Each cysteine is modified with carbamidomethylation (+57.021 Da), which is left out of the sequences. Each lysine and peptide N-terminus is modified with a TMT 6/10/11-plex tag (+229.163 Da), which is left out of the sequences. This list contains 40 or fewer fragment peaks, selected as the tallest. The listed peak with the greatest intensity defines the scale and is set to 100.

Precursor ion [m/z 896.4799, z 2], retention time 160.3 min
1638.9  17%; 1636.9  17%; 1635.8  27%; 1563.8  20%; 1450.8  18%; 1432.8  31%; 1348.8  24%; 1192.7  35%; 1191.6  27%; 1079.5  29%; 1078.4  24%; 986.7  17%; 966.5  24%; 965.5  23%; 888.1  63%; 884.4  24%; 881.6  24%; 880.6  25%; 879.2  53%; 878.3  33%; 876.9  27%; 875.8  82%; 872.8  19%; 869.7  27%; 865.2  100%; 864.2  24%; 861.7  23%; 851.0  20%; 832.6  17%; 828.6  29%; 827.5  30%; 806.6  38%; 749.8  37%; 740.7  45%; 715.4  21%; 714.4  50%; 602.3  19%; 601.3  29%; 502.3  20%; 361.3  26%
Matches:
  SQGVILASYGPEWR - high
Modifications: only the fixed ones; Monoisotopic mass: 1790.9518 Da; Matched intensity: 22%; Cleavages seen: 5 of 13; Observed mass: 1790.945 Da; Residues the ladder does not order: S1-G3, A7-E12, W13-R14
Annotation:
y(2): 361.3
b(3): 502.3
b(4): 601.3
b(5): 714.4
b(5) isotope: 715.4
b(6): 827.5
b(7)-H2O: 880.6
y(8): 965.5
y(9): 1078.4
y(10): 1191.6

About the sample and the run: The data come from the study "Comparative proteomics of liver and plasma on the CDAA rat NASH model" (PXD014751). The origin of the sample is Rattus norvegicus. Experimental condition: strain: Han Wistar (RjHan:WI); time: 12 weeks on diet; diet: CDAA and CSAA animals mixed in one TMT plex. Proteins were proteolysed with trypsin. Setup: Orbitrap Fusion Lumos, CID. Fragment tolerance: 0.5 m/z.